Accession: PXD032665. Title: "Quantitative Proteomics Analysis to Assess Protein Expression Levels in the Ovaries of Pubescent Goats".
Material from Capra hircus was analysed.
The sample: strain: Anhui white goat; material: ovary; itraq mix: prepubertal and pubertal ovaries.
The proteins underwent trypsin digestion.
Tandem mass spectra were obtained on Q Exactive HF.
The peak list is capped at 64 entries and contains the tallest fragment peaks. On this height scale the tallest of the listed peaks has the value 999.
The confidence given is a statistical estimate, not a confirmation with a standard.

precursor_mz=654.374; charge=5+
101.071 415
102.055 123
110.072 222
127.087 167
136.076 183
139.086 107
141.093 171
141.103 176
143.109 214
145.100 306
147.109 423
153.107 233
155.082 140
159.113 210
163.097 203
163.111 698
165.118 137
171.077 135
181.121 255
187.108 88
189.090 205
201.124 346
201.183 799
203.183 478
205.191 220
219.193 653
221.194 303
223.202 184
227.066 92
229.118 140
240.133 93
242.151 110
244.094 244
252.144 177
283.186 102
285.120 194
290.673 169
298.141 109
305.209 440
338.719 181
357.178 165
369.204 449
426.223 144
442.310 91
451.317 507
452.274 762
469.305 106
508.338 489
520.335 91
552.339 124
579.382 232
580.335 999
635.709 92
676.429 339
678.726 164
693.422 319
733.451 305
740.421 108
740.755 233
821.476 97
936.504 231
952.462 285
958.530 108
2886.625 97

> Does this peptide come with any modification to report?
Yes - an iTRAQ 8-plex tag on the N-terminus, an iTRAQ 8-plex tag on K14, an iTRAQ 8-plex tag on K16 and an iTRAQ 8-plex tag on K17.

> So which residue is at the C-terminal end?
K (lysine).

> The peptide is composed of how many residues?
A total of 17 residues.

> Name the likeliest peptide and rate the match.
(itraq8)-FQIQDISVETEDNK(itraq8)EK(itraq8)K(itraq8)
ID confidence: 0.99
Other contenders: none

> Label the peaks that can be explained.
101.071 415 immonium Q
102.055 123 immonium E
110.072 222 unassigned
127.087 167 unassigned
136.076 183 unassigned
139.086 107 unassigned
141.093 171 unassigned
141.103 176 unassigned
143.109 214 unassigned
145.100 306 unassigned
147.109 423 unassigned
153.107 233 unassigned
155.082 140 unassigned
159.113 210 unassigned
163.097 203 unassigned
163.111 698 unassigned
165.118 137 unassigned
171.077 135 unassigned
181.121 255 unassigned
187.108 88 unassigned
189.090 205 unassigned
201.124 346 unassigned
201.183 799 unassigned
203.183 478 unassigned
205.191 220 unassigned
219.193 653 unassigned
221.194 303 unassigned
223.202 184 unassigned
227.066 92 unassigned
229.118 140 unassigned
240.133 93 unassigned
242.151 110 unassigned
244.094 244 unassigned
252.144 177 unassigned
283.186 102 unassigned
285.120 194 unassigned
290.673 169 unassigned
298.141 109 unassigned
305.209 440 tag ion
338.719 181 unassigned
357.178 165 int(IQD)
369.204 449 unassigned
426.223 144 unassigned
442.310 91 y2++
451.317 507 y1+
452.274 762 b1+
469.305 106 unassigned
508.338 489 unassigned
520.335 91 y5+++
552.339 124 a2+
579.382 232 unassigned
580.335 999 b2+
635.709 92 unassigned
676.429 339 unassigned
678.726 164 unassigned
693.422 319 b3+
733.451 305 unassigned
740.421 108 y11+++
740.755 233 y11+++ iso1
821.476 97 b4+
936.504 231 b5+
952.462 285 unassigned
958.530 108 unassigned
2886.625 97 unassigned

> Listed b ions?
b1, b2, b3, b4 and b5.